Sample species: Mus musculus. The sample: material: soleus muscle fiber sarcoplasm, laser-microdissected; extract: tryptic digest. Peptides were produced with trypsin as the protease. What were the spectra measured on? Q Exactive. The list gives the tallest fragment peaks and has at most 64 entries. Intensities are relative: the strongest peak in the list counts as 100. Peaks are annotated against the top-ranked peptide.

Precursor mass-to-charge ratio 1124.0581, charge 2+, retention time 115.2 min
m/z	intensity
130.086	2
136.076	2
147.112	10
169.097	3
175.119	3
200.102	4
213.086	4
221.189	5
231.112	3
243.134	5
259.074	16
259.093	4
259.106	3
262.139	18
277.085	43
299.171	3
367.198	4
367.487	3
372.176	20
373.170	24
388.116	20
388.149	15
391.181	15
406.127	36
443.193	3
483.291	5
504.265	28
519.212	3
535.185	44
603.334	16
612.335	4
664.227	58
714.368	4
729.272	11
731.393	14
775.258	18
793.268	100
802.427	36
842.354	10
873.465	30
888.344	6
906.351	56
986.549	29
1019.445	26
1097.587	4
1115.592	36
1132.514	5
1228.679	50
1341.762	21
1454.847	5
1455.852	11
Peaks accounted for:
793.268	b6+
664.227	b5+
906.351	b7+
1228.679	y11+
535.185	b4+
277.085	EM(ox) internal
802.427	y7+
1115.592	y10+
406.127	EM(ox)E internal
873.465	y8+
986.549	y9+
504.265	y4+
1019.445	b8+
373.170	y3-H2O+
1341.762	y12+
388.116	EM(ox)E-H2O internal
372.176	EEL internal
775.258	b6-H2O+
262.139	y2+
603.334	y5+
259.074	EM(ox)-H2O internal
388.149	b3+
391.181	y3+
731.393	y6+
729.272	b6-CH4SO+
842.354	b7-CH4SO+
147.112	y1+
888.344	b7-H2O+
243.134	EL internal
1132.514	b9+
1454.847	y13+
1097.587	y10-H2O+
259.093	EE internal
714.368	y6-NH3+
200.102	AQ internal
519.212	M(ox)EEL internal
259.106	b2+
299.171	AQV internal
231.112	a2+
130.086	y1-NH3+
Possible identities:
1. (pyro)-QFEM(ox)EELILELAAQVLEDK (prob. 99%)
Modified residues: cyclisation to pyroglutamate on the N-terminus and oxidation on M4 | Calculated mass: 2246.1028 Da | Precursor error: -0.5 ppm | Intensity explained: 95% | Species: Mus musculus | Measured neutral mass: 2246.102 Da | Residues the ladder does not order: Q1-F2